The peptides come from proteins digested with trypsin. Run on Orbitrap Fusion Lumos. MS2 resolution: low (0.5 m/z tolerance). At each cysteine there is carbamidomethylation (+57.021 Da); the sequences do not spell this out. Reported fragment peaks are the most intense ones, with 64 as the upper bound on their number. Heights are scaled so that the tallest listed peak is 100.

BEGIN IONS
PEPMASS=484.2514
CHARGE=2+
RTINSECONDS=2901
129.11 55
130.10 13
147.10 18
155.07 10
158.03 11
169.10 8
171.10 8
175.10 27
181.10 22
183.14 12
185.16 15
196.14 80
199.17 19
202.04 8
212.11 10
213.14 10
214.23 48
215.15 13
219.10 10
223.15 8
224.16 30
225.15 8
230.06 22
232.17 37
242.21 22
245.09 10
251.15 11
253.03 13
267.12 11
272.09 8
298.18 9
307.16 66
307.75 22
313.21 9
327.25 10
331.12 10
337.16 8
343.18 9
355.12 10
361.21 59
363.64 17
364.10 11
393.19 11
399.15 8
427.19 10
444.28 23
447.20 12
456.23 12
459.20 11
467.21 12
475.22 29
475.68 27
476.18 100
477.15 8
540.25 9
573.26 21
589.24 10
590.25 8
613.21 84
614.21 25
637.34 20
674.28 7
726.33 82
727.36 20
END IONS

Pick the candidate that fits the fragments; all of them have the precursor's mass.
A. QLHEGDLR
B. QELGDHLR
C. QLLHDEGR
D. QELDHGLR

C (QLLHDEGR). A count of matched b and y ions gives 5 for A, 2 for B, 10 for C and 1 for D.

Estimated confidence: secure
What each peak is: 476.18 is y4, 613.21 is y5, 726.33 is y6, 307.16 is y5^2+, 361.21 is y3, 214.23 is a2, 232.17 is y2, 224.16 is b2-18, 175.10 is y1, 614.21 is y5 iso1, 242.21 is b2, 727.36 is y6 iso1, 363.64 is y6^2+, 459.20 is y4-17, 158.03 is y1-17, 327.25 is a3, 355.12 is b3, 343.18 is y3-18, 477.15 is y4 iso1, 337.16 is b3-18